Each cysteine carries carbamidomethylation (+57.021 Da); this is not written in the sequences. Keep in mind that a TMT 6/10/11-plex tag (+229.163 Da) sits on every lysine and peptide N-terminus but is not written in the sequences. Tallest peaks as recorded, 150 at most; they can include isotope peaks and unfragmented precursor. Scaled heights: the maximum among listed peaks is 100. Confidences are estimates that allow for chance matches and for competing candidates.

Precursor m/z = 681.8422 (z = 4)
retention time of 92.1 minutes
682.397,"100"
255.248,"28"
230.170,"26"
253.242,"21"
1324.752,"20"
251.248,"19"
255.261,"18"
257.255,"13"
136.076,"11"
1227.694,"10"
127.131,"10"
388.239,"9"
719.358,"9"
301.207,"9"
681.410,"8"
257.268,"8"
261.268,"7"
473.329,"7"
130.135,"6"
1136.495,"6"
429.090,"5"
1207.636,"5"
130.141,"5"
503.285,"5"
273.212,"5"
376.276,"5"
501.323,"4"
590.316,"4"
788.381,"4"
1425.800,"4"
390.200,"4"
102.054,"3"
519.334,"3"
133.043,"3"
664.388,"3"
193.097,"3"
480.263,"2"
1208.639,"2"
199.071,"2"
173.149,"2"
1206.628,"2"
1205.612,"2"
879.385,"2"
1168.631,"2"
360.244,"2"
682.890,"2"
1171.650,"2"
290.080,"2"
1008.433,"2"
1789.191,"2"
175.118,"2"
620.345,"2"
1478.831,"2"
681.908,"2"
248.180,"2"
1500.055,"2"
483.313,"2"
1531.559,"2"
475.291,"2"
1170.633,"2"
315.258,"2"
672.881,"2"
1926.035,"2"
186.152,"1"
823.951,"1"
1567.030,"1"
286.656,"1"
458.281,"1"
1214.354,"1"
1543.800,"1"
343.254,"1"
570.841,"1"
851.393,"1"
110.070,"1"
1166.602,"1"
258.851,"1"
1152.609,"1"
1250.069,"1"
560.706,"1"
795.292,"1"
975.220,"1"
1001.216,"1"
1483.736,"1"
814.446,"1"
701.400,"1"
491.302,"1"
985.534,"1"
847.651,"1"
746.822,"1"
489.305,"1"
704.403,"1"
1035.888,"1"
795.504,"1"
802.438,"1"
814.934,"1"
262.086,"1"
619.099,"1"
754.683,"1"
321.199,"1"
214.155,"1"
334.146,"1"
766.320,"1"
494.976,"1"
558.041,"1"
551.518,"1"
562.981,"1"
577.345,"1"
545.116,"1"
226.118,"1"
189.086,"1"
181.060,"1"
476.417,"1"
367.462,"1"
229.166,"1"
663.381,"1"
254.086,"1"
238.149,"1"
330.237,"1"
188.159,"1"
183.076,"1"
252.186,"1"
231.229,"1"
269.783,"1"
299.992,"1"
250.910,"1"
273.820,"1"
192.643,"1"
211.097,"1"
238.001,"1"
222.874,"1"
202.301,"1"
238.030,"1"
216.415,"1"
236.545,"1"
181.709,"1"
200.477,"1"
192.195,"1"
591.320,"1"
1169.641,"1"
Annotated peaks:
376.276 → y1
491.302 → y2
620.345 → y3
489.305 → y4^2
570.841 → y5^2
1227.694 → y6
1324.752 → y7
1425.800 → y8
390.200 → b1
503.285 → b2
590.316 → b3
719.358 → b4
879.385 → b5
1008.433 → b6
1136.495 → b8
704.403 → y8-H2O^2
814.446 → y10-H2O^2
814.934 → y10-NH3^2
475.291 → a2
851.393 → a5
102.054 → imm E
133.043 → imm C(cam)
136.076 → imm Y
230.170 → cleaved tag
127.131 → reporter ion
130.135 → reporter ion
130.141 → reporter ion
591.320 → b3 M+1
Matches: {"CISECEAGYTPSYKEDK": "99%"}
Modifications: only the fixed ones
Chemical formula: C109[13C]12H189N24[15N]3O39S2
Monoisotopic mass: 2723.3391 Da
Cleavages seen: 15 of 16
Order not shown by the fragments: A7-G8

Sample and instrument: The sample was prepared from Cyprinodon variegatus. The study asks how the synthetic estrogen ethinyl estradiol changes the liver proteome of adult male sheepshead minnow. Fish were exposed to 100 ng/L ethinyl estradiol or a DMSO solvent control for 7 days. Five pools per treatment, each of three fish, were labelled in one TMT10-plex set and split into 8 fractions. The sample: run type: fraction series; material: liver; sex: male; TMT mix: 5 ethinyl estradiol 100 ng/L pools and 5 solvent control (DMSO) pools; time: 7 days exposure. Protein cleavage by trypsin. Data were collected on LTQ Orbitrap Elite.